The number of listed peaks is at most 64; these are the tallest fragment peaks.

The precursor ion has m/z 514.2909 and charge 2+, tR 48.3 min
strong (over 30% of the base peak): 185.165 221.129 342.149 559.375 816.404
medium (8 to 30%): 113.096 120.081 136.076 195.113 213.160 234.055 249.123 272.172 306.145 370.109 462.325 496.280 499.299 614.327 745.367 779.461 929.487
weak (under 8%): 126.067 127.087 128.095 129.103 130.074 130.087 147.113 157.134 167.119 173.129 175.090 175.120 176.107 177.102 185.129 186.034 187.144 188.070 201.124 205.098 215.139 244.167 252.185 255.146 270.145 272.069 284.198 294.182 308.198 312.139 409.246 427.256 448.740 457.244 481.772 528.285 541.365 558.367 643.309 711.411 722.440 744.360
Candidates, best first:
#1 TFGYPPLTK(+4): secure
Monoisotopic mass: 1026.5688 Da
Cleavages seen: 5 of 8
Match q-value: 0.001
From protein: Kynurenine--oxoglutarate transaminase 1 (KYAT1, Q16773)
Location: 66-74
Neutral mass: 1026.567 Da
Residues whose order the peaks leave open: T1-F2, P6-L7, T8-K9
Annotation:
immonium F: 120.081
immonium Y: 136.076
a2: 221.129
b2: 249.123
y2: 252.185
b3: 306.145
int PPL: 308.198
int PPLT: 409.246
y4: 462.325
y5-H2O: 541.365
y5: 559.375
y6: 722.440
y7: 779.461

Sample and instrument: Species sampled: Homo sapiens. Recorded for this sample: strain: HAP1; material: cells; dose: 5 µM; time: 4 hours; extract: diGly (ubiquitin remnant) peptide enrichment. Peptides were produced with trypsin as the protease. Run on Q Exactive Plus, fragmented with HCD.